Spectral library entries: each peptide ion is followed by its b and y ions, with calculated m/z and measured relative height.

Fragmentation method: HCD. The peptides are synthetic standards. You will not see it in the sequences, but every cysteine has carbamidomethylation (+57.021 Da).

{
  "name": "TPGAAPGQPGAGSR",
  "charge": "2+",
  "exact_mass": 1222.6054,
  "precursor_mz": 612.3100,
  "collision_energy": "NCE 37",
  "mz_array": [175.12, 199.11, 256.13, 327.17, 398.20, 413.71, 544.28, 561.79, 729.36, 826.42, 897.45, 968.49, 1025.51],
  "intensity_array": [125, 115, 126, 158, 108, 91, 284, 51, 113, 999, 210, 87, 210],
  "assignment": ["y1", "b2", "b3", "b4", "b5", "y9++", "y6", "y13++", "y8", "y9", "y10", "y11", "y12"]
}

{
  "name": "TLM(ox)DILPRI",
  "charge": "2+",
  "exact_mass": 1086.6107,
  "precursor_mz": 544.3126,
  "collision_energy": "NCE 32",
  "mz_array": [132.10, 215.14, 288.20, 362.17, 385.26, 437.25, 477.20, 493.79, 498.34, 590.29, 611.42, 703.37, 726.45, 873.49, 986.57],
  "intensity_array": [16, 332, 38, 44, 812, 190, 140, 61, 791, 39, 617, 12, 999, 964, 28],
  "assignment": ["y1", "b2", "y2", "b3", "y3", "y7++", "b4", "y8++", "y4", "b5", "y5", "b6", "y6", "y7", "y8"]
}

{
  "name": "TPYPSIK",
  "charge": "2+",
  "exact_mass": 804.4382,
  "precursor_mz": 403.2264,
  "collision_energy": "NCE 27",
  "mz_array": [147.11, 199.11, 260.20, 304.18, 347.23, 352.70, 362.17, 444.28, 607.34, 704.40],
  "intensity_array": [195, 137, 37, 79, 55, 999, 54, 493, 339, 264],
  "assignment": ["y1", "b2", "y2", "y5++", "y3", "y6++", "b3", "y4", "y5", "y6"]
}

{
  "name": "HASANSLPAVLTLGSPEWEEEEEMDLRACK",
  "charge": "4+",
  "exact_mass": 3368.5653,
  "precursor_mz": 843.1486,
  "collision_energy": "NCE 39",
  "mz_array": [147.11, 209.10, 284.63, 307.14, 341.17, 367.17, 378.18, 389.70, 425.21, 474.75, 481.22, 534.28, 568.25, 581.81, 647.37, 681.33, 705.31, 762.39, 849.42, 862.87, 893.43, 948.49, 975.91, 1022.48, 1047.94, 1151.52, 1280.56, 1409.60, 1538.65, 1724.73, 1950.82],
  "intensity_array": [152, 324, 101, 103, 210, 87, 108, 288, 230, 147, 188, 150, 492, 39, 632, 999, 37, 155, 511, 65, 173, 271, 180, 196, 63, 195, 173, 210, 209, 83, 52],
  "assignment": ["y1", "b2", "b6++", "y2", "b7++", "b4", "y3", "b8++", "b9++", "b10++", "b5", "y4", "b6", "b12++", "y5", "b7", "y11++", "y6", "b9", "y13++", "y7", "b10", "y15++", "y8", "y17++", "y9", "y10", "y11", "y12", "y13", "y15"]
}

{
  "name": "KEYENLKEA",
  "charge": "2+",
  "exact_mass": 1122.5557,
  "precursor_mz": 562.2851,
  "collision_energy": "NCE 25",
  "mz_array": [219.10, 258.14, 347.19, 421.21, 453.24, 460.28, 517.76, 550.25, 574.32, 664.29, 703.36, 777.38, 866.43, 905.47, 995.47],
  "intensity_array": [189, 51, 155, 43, 33, 35, 999, 53, 65, 57, 62, 511, 254, 557, 333],
  "assignment": ["y2", "b2", "y3", "b3", "b7++", "y4", "b8++", "b4", "y5", "b5", "y6", "b6", "y7", "b7", "y8"]
}

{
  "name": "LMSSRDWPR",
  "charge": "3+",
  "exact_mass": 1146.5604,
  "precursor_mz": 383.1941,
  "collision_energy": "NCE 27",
  "mz_array": [175.12, 245.13, 272.17, 365.19, 408.71, 452.23, 458.25, 517.75, 573.28],
  "intensity_array": [63, 21, 37, 6, 27, 999, 194, 900, 29],
  "assignment": ["y1", "b2", "y2", "y5++", "y6++", "y7++", "y3", "y8++", "y4"]
}

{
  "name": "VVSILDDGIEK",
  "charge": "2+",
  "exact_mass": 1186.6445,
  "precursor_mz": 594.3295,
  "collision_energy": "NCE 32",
  "mz_array": [147.11, 199.14, 276.16, 286.18, 446.26, 561.29, 676.31, 789.40, 799.42, 902.48, 989.51],
  "intensity_array": [296, 493, 71, 169, 202, 167, 312, 466, 63, 131, 999],
  "assignment": ["y1", "b2", "y2", "b3", "y4", "y5", "y6", "y7", "b8", "y8", "y9"]
}

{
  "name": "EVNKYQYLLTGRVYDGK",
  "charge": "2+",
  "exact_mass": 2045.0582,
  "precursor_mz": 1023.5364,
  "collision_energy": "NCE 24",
  "mz_array": [204.13, 319.16, 471.26, 482.22, 581.29, 634.32, 737.39, 762.38, 788.41, 794.42, 852.46, 895.46, 909.48, 921.97, 925.44, 950.48, 959.02, 1008.55, 1038.53, 1121.63, 1151.61, 1252.66, 1284.69, 1412.75, 1564.85, 1575.82],
  "intensity_array": [101, 48, 56, 55, 37, 101, 29, 68, 28, 87, 59, 147, 227, 999, 55, 75, 86, 156, 68, 94, 79, 50, 110, 86, 35, 120],
  "assignment": ["y2", "y3", "b4", "y4", "y5", "b5", "y6", "b6", "y13++", "y7", "y14++", "y8", "y15++", "b15++", "b7", "b16++", "y16++", "y9", "b8", "y10", "b9", "b10", "y11", "y12", "b13", "y13"]
}

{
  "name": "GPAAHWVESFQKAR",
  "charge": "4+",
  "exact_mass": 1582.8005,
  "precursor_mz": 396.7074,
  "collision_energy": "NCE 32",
  "mz_array": [155.08, 175.12, 187.63, 217.13, 226.12, 246.16, 289.16, 297.16, 325.19, 368.71, 374.25, 429.89, 433.23, 434.21, 453.57, 477.25, 482.76, 502.31, 575.80, 644.33, 649.38, 736.41, 848.40, 865.45, 964.52, 1150.60],
  "intensity_array": [250, 429, 20, 18, 31, 519, 27, 17, 130, 338, 999, 553, 169, 66, 129, 286, 368, 799, 350, 86, 202, 559, 107, 517, 236, 72],
  "assignment": ["b2", "y1", "y3++", "y5+++", "b3", "y2", "y7+++", "b4", "y5++", "y6++", "y3", "y10+++", "y7++", "b5", "y11+++", "y12+++", "y8++", "y4", "y9++", "y10++", "y5", "y6", "b8", "y7", "y8", "y9"]
}

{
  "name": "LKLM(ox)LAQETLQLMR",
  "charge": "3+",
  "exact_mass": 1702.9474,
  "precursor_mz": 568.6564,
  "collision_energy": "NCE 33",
  "mz_array": [175.12, 242.19, 306.16, 308.20, 330.70, 343.72, 355.27, 407.75, 419.24, 472.27, 502.31, 522.79, 547.30, 615.39, 643.36, 660.39, 686.43, 731.89, 761.43, 814.49, 890.48, 943.53, 1018.53, 1044.58],
  "intensity_array": [274, 108, 203, 36, 42, 41, 28, 40, 414, 40, 99, 50, 999, 130, 20, 547, 173, 22, 531, 145, 293, 103, 96, 63],
  "assignment": ["y1", "b2", "y2", "b5++", "y5++", "b6++", "b3", "b7++", "y3", "b8++", "b4", "b9++", "y4", "b5", "b11++", "y5", "b6", "y12++", "y6", "b7", "y7", "b8", "y8", "b9"]
}